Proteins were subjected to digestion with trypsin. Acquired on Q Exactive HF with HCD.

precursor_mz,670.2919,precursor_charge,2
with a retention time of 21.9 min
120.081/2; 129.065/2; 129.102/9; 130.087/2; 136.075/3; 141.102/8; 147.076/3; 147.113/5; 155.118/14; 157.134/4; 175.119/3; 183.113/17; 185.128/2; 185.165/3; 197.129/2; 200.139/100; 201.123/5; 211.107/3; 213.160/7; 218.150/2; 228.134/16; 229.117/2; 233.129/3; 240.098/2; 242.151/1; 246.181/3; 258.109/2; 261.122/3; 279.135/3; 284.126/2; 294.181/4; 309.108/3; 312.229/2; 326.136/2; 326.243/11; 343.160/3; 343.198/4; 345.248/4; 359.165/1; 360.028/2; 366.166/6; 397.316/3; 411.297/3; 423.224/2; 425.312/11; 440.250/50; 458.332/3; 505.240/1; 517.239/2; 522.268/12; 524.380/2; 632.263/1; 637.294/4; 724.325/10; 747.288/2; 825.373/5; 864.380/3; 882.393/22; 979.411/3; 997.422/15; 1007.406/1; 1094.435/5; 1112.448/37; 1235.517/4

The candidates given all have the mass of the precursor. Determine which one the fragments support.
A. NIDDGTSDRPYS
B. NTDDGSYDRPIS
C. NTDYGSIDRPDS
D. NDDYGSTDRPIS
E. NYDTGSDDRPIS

Final answer: A, NIDDGTSDRPYS. b and y ions matched in the spectrum: 10 for A, 1 for B, 1 for C, 0 for D and 0 for E.

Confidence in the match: 0.99
Assignments:
immonium Y 136.075
a2 200.139
int(ID-CO) 201.123
b2-NH3 211.107
b2 228.134
int(ID) 229.117
int(PY-CO) 233.129
int(PY) 261.122
b3-NH3 326.136
b3 343.160
int(SDR) 359.165
y3 366.166
y4-NH3 505.240
y4 522.268
y5 637.294
y6 724.325
y7 825.373
y8-H2O 864.380
y8 882.393
y9-H2O 979.411
y9 997.422
y10-H2O 1094.435
y10 1112.448